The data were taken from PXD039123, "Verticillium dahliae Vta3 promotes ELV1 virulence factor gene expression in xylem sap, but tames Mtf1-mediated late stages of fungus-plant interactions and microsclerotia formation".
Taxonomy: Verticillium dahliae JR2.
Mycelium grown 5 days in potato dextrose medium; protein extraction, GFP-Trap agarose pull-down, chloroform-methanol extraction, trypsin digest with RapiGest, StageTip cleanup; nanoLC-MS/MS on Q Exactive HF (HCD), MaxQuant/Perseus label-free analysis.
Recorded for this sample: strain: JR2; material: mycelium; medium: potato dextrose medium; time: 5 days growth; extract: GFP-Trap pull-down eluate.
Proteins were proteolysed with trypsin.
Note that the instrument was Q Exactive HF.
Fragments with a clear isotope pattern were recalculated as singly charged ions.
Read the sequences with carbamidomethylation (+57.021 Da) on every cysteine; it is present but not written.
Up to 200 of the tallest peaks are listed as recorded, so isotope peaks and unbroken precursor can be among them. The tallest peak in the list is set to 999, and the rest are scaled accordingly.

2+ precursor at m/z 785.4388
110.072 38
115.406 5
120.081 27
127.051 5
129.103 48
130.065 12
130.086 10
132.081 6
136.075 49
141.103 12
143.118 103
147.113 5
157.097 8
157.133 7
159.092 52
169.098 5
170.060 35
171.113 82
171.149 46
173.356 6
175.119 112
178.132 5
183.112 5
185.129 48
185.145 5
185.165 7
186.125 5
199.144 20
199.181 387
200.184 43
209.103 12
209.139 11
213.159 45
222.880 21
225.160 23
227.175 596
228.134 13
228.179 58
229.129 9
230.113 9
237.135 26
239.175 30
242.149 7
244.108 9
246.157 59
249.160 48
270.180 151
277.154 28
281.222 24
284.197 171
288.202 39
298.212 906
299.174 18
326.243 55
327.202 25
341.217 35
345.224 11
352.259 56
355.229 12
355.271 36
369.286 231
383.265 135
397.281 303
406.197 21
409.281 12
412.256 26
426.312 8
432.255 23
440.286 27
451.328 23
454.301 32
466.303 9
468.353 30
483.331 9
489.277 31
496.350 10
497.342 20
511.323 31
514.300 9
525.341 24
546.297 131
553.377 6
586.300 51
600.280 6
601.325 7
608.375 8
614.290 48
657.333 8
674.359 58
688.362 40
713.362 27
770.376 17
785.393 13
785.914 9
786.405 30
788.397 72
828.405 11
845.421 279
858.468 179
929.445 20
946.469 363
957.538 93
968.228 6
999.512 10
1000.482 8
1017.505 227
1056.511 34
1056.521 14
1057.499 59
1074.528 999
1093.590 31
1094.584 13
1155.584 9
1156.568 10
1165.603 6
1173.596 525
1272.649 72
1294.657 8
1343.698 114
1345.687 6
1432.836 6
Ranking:
  LIAVVGATGNQGGSVAR: 0.99
Calculated monoisotopic mass: 1568.8635 Da
Explained intensity: 78%
Bond coverage: 15 of 16
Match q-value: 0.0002
Order not shown by the fragments: none
Peak annotations: 1074.53 [y12]; 298.21 [b3]; 227.18 [b2]; 1173.60 [y13]; 199.18 [a2]; 946.47 [y10]; 397.28 [b4]; 845.42 [y9]; 369.29 [a4]; 1017.51 [y11]; 284.20 [internal IAV]; 270.18 [internal AVV]; 383.27 [internal IAVV]; 546.30 [y6]; 1343.70 [y15]; 175.12 [y1]; 143.12 [internal AV-CO]; 171.11 [internal AV]; 788.40 [y8]; 246.16 [y2]; 1057.50 [y12-NH3]; 228.18 [b2 iso1]; 674.36 [y7]; 129.10 [internal VG-CO]; 185.13 [internal IA]; 171.15 [internal VV-CO]; 200.18 [a2 iso1]; 489.28 [y5]; 468.35 [a5]; 327.20 [internal AVVG]; 432.26 [y4]; 929.45 [y10-NH3]; 199.14 [internal VV]; 1056.52 [y12-H2O]; 228.13 [internal VGA]; 345.22 [y3]; 1156.57 [y13-NH3]; 496.35 [b5]; 1155.58 [y13-H2O]; 230.11 [internal GAT]; 229.13 [y2-NH3]; 157.10 [internal VG]; 657.33 [y7-NH3]; 1000.48 [y11-NH3]; 157.13 [internal IA-CO]